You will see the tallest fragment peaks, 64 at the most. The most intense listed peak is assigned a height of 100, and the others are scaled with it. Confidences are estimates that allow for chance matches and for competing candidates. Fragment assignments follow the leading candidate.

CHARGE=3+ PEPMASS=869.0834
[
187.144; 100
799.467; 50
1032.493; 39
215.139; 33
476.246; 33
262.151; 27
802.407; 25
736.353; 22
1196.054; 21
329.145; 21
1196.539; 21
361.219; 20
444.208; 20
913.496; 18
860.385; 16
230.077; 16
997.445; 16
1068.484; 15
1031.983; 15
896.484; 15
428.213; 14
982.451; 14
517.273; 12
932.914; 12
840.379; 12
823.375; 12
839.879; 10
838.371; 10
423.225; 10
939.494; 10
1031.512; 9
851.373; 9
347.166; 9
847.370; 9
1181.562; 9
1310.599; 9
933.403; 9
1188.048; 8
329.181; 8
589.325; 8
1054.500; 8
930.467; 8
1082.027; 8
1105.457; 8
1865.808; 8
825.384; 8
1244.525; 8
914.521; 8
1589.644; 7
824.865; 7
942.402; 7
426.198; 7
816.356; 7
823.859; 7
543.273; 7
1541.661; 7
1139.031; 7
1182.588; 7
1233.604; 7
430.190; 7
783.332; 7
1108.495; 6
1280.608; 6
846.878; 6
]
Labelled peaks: y3+ (423.225), y6+ (736.353), y7+ (823.375), y9+ (997.445), y10+ (1068.484), y11+ (1181.562), y12+ (1310.599), y15++ (824.865), y17++ (932.914), y18++ (982.451), y19++ (1031.983), y21++ (1139.031), y22++ (1196.054), b2+ (215.139), b3+ (329.181), b4+ (444.208), b5+ (543.273), y15-NH3++ (816.356), b4-H2O+ (426.198), b9-H2O+ (939.494), a2+ (187.144), internal-NDV (329.145), internal-NDVV (428.213)
Call: TINDVVVSESNHELASSSPSEFEK
How sure: 0.99
Could also be: nothing close
Modifications: none; Mass error: +3.5 ppm; Share of listed intensity explained: 43%; Cleavages seen: 14 of 23; Protein: Cytosolic sulfotransferase 17 (SOT17, Q9FZ80); Location: 5-28; Order not shown by the fragments: T1-I2, S8-E9, S10-H12, P19-E21, F22-K24

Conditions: Species: Arabidopsis thaliana. Conditions of this sample: material: seedlings; time: 8 days growth, 6 h biotin labelling; medium: liquid medium; extract: streptavidin-purified biotinylated proteins, on-bead trypsin digest. Protease used: trypsin. Tandem mass spectra were obtained on Q Exactive Plus.